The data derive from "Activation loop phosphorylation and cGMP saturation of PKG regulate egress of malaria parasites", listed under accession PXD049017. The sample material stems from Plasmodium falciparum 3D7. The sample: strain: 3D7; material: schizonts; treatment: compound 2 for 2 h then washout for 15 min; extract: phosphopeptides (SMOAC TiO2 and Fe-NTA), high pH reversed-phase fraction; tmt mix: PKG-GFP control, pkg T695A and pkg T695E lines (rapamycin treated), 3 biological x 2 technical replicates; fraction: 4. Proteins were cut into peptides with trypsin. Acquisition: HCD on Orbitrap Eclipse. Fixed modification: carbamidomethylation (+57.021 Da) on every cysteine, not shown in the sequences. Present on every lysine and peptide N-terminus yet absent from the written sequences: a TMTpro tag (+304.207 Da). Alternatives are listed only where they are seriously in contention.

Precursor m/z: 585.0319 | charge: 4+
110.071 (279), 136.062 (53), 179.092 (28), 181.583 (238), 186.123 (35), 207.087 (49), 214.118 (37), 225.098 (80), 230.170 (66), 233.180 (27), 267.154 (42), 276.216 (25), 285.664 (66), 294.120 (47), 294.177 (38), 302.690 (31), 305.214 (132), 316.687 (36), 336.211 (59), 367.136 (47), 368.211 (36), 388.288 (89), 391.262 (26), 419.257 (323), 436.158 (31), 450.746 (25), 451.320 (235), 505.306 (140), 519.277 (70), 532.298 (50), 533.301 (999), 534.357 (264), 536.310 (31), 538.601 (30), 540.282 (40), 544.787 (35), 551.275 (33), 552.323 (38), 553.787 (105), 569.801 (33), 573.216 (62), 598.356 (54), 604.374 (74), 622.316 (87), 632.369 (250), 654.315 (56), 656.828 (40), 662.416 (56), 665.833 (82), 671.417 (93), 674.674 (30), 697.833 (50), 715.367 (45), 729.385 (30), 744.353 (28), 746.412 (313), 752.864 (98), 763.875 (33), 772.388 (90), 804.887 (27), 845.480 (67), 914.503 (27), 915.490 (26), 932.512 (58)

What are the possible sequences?
1. NNVNVSHS(+79.97)HNDHM(+15.99)K - 98%

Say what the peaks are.
y1 = 451.32, y2 = 598.36, y3 2+ = 368.21, y6 2+ = 551.28, b1 = 419.26, b2 = 533.30, b3 = 632.37, b4 = 746.41, b5 = 845.48, b6 = 932.51, y2-CH4SO = 534.36, y3-CH4SO = 671.42, y3-CH4SO 2+ = 336.21, y6-CH4SO 2+ = 519.28, y8-H3PO4 2+ = 654.32, y9-H3PO4 2+ = 697.83, b4-NH3 = 729.39, b6-H2O = 914.50, b6-NH3 = 915.49, b8-H3PO4 2+ = 569.80, b11-H3PO4 2+ = 752.86, a1 = 391.26, a2 = 505.31, a3 = 604.37, NV-CO internal = 186.12, SH-H2O internal = 207.09, NV internal = 214.12, SH internal = 225.10, HND internal = 367.14, imm(H) = 110.07, whole tag = 305.21

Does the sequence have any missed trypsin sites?
No missed sites.

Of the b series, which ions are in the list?
b1, b2, b3, b4, b5 and b6.

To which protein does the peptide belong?
Uncharacterized protein (PF3D7_1014900, Q8IJP6), residues 1870 to 1883.

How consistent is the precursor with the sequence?
The calculated value is m/z 585.0317, and the resulting error is +0.3 ppm.